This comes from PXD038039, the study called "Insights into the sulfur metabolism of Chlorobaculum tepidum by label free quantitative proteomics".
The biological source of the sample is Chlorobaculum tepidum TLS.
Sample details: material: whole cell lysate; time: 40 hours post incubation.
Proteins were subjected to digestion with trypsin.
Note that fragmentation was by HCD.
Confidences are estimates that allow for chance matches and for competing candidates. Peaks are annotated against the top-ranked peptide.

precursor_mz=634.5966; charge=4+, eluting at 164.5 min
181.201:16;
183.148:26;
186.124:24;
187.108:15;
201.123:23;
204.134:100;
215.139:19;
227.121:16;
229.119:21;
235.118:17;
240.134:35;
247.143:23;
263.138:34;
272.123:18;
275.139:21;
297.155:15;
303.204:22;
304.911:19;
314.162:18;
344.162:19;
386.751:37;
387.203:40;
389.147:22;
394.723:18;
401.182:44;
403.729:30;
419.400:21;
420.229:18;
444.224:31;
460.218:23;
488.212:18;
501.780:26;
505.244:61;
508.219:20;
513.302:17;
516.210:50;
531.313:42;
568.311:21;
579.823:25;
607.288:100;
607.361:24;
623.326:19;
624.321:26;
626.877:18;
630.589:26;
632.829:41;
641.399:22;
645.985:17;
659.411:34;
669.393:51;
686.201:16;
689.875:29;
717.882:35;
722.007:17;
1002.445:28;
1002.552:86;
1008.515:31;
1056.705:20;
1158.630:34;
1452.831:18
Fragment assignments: y2 = 204.134; y3 = 303.204; y5 = 531.313; y6 = 659.411; y7++ = 386.751; y9 = 1002.552; y9++ = 501.780; y11 = 1158.630; y11++ = 579.823; b6 = 669.393; b7++ = 403.729; b10++ = 568.311; b11++ = 632.829; b13++ = 717.882; y2-H2O = 186.124; y2-NH3 = 187.108; y5-H2O = 513.302; y6-H2O = 641.399; b2-NH3 = 240.134; b7-H2O++ = 394.723; b11-NH3++ = 624.321; LD-CO internal = 201.123; LD internal = 229.119; GVD internal = 272.123
Top hit: KQELGIHLDTELGVDDLKDLVGK, probability 0.99
Molecular formula: C111H187N29O38
Calculated monoisotopic mass: 2534.3592 Da
Mass error: -0.7 ppm
Cleavages seen: 12 of 22
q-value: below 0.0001
Species: Chlorobaculum tepidum
Neutral mass: 2534.357 Da